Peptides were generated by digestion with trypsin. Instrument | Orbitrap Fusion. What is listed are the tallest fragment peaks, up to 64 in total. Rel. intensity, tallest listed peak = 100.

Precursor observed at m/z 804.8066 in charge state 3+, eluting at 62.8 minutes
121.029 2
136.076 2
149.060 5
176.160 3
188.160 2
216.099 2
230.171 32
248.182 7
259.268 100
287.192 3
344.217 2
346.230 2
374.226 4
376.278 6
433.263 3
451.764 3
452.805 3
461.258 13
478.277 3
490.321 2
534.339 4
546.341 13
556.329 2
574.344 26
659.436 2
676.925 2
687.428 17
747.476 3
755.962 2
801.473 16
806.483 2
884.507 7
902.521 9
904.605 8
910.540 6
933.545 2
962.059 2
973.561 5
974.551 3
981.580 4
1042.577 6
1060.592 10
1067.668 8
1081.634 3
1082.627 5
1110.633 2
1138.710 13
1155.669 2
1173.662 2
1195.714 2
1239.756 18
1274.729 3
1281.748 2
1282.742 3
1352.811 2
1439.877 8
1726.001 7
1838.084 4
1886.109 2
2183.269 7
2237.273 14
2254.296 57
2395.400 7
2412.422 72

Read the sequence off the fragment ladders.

With a charge of 3+, the precursor at m/z 804.8066 amounts to 2411.398 Da as a neutral molecule.

y ladder, starting at 19.018 for water plus a proton, read from the C-terminus:
y1 376.278: +357.260 = K(+229.16)
y2 490.321: +114.043 = N
y4 904.605: +414.284 = a mass that would fit G + K(+229.16)
y5 1067.668: +163.063 = Y
y6 1138.710: +71.042 = A
y7 1239.756: +101.046 = T
y9 1439.877: +200.121 = a mass that would fit L/I + S, or T + V
y? 1726.001: +286.124 = an unresolved gap
Taking the last y ion from MH+ leaves 686.40 = an unresolved gap

The b ions, taken from the N-terminus, build up from a proton (1.007):
b1 287.192: +286.185 = G with the terminal +229.16
b2 374.226: +87.034 = S
b3 461.258: +87.032 = S
b4 574.344: +113.086 = L/I
b5 687.428: +113.084 = L/I
b6 801.473: +114.045 = N
b7 902.521: +101.048 = T
b8 973.561: +71.040 = A
b9 1060.592: +87.031 = S
b10 1173.662: +113.070 = L/I
b11 1274.729: +101.067 = T

What the steps support is [+229.1629]-GSSLLNTASLTAY[414.284]NK[+229.1629]; they leave the rest open. I and L are not distinguished.

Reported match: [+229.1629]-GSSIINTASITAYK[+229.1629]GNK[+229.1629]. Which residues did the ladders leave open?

K[+229.1629]G weighs 414.279, for the gap of 414.284.
The whole peptide comes to 2411.399 Da, against 2411.398 measured.

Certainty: secure, 99%
Identified fragments:
- y1, 376.278
- y2, 490.321
- y4, 904.605
- y4^2+, 452.805
- y5, 1067.668
- y5^2+, 534.339
- y6, 1138.710
- y7, 1239.756
- y8^2+, 676.925
- y9, 1439.877
- y10^2+, 755.962
- y11^2+, 806.483
- y12, 1726.001
- b1, 287.192
- b2, 374.226
- b3, 461.258
- b4, 574.344
- b5, 687.428
- b6, 801.473
- b7, 902.521
- b8, 973.561
- b9, 1060.592
- b10, 1173.662
- b11, 1274.729
- b14^2+, 933.545
- b15^2+, 962.059
- b4-H2O, 556.329
- b7-H2O, 884.507
- b9-H2O, 1042.577
- b10-H2O, 1155.669
- a2, 346.230
- a3, 433.263
- a5, 659.436
- parent, 2412.422
- immonium Y, 136.076
- whole tag, 230.171